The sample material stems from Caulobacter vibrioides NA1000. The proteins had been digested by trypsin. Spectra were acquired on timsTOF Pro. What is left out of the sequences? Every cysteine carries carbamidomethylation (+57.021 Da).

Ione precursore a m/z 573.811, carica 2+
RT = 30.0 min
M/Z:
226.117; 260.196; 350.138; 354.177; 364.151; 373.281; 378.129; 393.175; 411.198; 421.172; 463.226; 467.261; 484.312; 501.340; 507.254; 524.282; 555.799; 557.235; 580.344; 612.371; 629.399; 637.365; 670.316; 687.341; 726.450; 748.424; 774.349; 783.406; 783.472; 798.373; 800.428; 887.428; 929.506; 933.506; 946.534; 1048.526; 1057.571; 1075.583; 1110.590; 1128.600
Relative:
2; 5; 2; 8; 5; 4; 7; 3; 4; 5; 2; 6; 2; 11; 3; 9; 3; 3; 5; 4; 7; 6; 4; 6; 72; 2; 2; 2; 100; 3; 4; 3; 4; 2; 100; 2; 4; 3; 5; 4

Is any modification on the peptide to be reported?
No, nothing to report.

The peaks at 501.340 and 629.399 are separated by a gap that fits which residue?
They sit 128.059 apart, and that matches glutamine (Q) (residue mass 128.059).

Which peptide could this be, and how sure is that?
AEYGPQQILK
Estimated confidence: very high

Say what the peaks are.
  783.472 y7
  946.534 y8
  726.450 y6
  501.340 y4
  354.177 internal PQQ
  629.399 y5
  467.261 internal PQQI
  421.172 b4
  260.196 y2
  580.344 internal PQQIL
  364.151 b3
  929.506 y8-NH3
  411.198 internal GPQQ
  1057.571 y9-H2O
  373.281 y3
  612.371 y5-NH3
  887.428 b8
  1075.583 y9
  393.175 a4
  774.349 b7
  484.312 y4-NH3
  226.117 internal PQ
  350.138 internal EYG